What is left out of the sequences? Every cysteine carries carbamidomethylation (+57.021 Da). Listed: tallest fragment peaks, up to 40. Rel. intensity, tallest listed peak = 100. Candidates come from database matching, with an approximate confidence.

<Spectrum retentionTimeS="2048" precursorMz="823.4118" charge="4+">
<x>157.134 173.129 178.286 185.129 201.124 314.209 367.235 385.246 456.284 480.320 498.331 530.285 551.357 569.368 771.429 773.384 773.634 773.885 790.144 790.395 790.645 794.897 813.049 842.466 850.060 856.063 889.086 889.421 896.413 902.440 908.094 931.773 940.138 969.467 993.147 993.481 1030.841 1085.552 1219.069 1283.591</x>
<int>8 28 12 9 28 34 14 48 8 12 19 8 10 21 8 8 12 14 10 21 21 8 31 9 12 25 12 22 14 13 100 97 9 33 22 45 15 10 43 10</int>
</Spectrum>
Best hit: SILAIAGVEPYQEKPGEEYMNEAQLAHFR
Confidence in the match: highly likely
Monoisotopic mass: 3289.6078 Da | Precursor error: +3.1 ppm | Intensity explained: 87% | Backbone bonds with an ion: 13 of 28 | Protein: RNA polymerase-binding transcription factor DksA (dksA, P0ABS3) | Taxon: Escherichia coli | Specificity: one end was not made by the enzyme | Order not shown by the fragments: S1-I2, P10-K14, P15-M20, N21-E22, Q24-L25, A26-R29
Matched peaks: y23^3+ (908.094) | y24^3+ (931.773) | b4 (385.246) | y26^3+ 13C (993.481) | y20^2+ (1219.069) | b3 (314.209) | y25^3+ (969.467) | y20^3+ (813.049) | a2 (173.129) | b2 (201.124) | y21^3+ (856.063) | y26^3+ (993.147) | y22^3+ 13C (889.421) | b6 (569.368) | b5 (498.331) | y27^3+ (1030.841) | y15^2+ (896.413) | b4-H2O (367.235) | y27^4+ 13C2 (773.885) | y22^3+ (889.086) | b5-H2O (480.320) | y27^4+ 13C (773.634) | b6-H2O (551.357) | y9 (1085.552) | y21^2+ (1283.591) | int(LA) (185.129) | y7 (842.466) | int(LA-CO) (157.134) | y27^4+ (773.384) | y6 (771.429) | y4 (530.285)

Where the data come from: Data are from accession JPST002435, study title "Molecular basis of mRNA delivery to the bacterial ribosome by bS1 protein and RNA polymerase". The biological material was derived from Escherichia coli. The sample: fraction: peptide SEC fraction 6. Enzymatic digestion was performed using trypsin. Note that the data were acquired on Orbitrap Fusion Lumos with HCD fragmentation.